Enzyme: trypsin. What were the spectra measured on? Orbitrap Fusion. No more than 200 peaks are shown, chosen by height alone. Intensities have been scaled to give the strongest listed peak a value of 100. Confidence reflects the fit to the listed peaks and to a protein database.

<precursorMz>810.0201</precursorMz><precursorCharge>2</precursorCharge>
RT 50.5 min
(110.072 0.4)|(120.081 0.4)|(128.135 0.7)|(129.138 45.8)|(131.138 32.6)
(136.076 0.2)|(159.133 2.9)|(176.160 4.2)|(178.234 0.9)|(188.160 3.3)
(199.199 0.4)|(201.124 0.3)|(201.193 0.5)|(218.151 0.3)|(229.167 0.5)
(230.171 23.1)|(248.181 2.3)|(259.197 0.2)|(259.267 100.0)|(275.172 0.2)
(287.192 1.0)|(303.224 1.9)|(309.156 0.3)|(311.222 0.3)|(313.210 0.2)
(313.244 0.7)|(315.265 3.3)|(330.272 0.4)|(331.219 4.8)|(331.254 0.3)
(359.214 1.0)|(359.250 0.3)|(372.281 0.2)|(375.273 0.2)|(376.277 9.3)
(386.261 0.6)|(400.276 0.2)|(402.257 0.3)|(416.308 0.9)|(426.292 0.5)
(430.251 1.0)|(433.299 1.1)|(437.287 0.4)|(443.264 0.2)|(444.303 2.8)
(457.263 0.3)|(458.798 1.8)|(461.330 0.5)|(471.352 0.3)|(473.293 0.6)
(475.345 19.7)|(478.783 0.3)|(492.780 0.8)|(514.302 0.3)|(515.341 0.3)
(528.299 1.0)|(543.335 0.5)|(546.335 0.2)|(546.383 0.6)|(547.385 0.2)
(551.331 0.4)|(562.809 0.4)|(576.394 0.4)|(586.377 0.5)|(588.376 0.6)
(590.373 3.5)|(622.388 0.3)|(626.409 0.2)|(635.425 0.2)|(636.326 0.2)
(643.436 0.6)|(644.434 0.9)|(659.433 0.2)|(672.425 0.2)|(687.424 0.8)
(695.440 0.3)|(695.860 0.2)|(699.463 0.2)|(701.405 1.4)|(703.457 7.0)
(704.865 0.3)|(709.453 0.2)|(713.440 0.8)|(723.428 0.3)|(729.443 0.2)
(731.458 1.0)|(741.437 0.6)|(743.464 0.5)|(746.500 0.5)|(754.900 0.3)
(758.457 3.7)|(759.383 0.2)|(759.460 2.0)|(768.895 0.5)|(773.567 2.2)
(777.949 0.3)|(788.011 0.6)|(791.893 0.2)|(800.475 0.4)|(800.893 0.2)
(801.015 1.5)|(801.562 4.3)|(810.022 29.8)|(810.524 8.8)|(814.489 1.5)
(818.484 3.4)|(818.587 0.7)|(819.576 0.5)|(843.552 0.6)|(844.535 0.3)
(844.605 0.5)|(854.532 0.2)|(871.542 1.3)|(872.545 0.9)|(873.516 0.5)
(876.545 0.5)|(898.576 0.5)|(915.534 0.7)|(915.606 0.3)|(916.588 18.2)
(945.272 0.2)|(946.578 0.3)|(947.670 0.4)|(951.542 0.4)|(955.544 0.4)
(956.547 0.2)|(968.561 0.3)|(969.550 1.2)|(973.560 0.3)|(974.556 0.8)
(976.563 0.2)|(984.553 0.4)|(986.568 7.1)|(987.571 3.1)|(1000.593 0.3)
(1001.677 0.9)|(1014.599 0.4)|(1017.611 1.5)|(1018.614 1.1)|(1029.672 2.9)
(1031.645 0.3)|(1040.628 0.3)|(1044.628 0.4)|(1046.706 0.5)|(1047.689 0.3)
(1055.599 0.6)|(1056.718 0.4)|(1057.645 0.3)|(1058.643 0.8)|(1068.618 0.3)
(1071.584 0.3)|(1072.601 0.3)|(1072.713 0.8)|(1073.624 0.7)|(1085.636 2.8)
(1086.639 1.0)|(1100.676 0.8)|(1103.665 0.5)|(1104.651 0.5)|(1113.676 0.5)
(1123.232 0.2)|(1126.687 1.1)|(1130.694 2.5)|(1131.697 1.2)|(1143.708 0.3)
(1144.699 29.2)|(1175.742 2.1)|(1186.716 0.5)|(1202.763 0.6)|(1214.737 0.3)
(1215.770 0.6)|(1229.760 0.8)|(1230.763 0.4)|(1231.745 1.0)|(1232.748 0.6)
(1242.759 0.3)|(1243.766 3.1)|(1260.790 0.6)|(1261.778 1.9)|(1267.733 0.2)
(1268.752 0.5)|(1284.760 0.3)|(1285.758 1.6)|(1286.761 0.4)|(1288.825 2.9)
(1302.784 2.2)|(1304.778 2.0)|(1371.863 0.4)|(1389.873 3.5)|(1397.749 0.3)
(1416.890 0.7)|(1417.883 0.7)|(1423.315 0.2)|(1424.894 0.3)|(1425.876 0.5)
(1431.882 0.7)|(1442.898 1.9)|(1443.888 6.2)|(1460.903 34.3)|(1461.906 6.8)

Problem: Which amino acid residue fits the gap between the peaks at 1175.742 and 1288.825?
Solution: It works out to 113.083, which fits leucine or isoleucine (L/I) (residue mass 113.084).

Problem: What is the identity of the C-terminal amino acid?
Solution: The residue is lysine (K).

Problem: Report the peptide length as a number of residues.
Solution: 8 residues long.

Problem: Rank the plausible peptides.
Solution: (tmt)-TLK(tmt)DIDVK(tmt)
Conf.: confident, 99%
Competing matches: none

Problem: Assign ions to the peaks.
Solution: y1 (376.28); y2 (475.35); y3 (590.37); y4 (703.46); y5 (818.48); y6 (1175.74); y6^2 (588.38); y7 (1288.83); b1 (331.22); b2 (444.30); b3 (801.56); b4 (916.59); b4^2 (458.80); b5 (1029.67); b5^2 (515.34); b6 (1144.70); b7 (1243.77); b7^2 (622.39); y1-NH3 (359.25); y5-H2O (800.48); b2-H2O (426.29); b4-H2O (898.58); b6-H2O (1126.69); a1 (303.22); a2 (416.31); a3 (773.57); a5 (1001.68); a7 (1215.77); precursor-H2O^2 (801.02); precursor^2 (810.02); internal LK(tmt)D (586.38); internal LK(tmt)DI (699.46); internal K(tmt)DID (701.41); whole tag (230.17); reporter (128.14); reporter (129.14); reporter (131.14); precursor^2 M+1 (810.52)

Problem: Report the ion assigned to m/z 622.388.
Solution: You are looking at b7^2 at m/z 622.388, which corresponds to the first 7 residues (TLKDIDV), charge 2+.

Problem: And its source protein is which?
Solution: Phosphoglycerate kinase (pgk, P40924), residues 5 to 12.